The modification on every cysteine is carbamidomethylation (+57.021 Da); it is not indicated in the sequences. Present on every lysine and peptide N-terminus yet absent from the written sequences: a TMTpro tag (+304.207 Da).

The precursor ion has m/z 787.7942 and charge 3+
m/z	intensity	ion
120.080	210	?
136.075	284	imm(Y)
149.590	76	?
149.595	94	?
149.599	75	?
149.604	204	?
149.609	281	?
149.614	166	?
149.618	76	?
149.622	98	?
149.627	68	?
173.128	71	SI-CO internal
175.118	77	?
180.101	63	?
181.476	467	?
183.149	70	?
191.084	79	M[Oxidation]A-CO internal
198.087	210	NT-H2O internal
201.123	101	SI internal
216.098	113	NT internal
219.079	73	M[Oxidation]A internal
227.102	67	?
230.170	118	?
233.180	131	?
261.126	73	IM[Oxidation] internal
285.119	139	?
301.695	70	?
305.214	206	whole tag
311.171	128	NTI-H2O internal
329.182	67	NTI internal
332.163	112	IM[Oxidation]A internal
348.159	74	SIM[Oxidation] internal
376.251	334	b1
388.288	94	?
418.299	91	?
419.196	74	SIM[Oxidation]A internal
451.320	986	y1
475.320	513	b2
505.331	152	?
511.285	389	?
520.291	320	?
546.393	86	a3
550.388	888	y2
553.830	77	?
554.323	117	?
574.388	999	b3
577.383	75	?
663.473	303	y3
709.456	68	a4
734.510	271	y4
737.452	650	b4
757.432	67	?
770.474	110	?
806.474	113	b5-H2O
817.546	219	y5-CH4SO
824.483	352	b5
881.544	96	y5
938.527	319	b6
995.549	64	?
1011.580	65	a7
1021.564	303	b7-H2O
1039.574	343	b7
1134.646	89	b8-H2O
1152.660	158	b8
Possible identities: {"AVVYSNTIQSIM[Oxidation]AIVK": 0.99}
PTMs: oxidation on M12 | Formula: C94[13C]14H183N21[15N]4O30S | Theoretical neutral mass: 2360.3634 Da | Error: -1.1 ppm | Intensity explained: 68% | Backbone bonds with an ion: 13 of 15 | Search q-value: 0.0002 | Precursor neutral mass: 2360.361 Da

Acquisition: Organisms in this study: Homo sapiens and Mus musculus. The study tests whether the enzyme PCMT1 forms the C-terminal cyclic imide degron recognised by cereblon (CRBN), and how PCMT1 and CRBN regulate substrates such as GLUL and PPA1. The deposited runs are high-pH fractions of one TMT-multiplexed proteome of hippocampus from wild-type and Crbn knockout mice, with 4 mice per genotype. Sample conditions: run type: fraction series; material: hippocampus; tmt channels: wild type and Crbn knockout mice (4 each); fraction: 14. The proteins were cleaved with trypsin. For these measurements the instrument was Orbitrap Eclipse and fragmentation was done by HCD.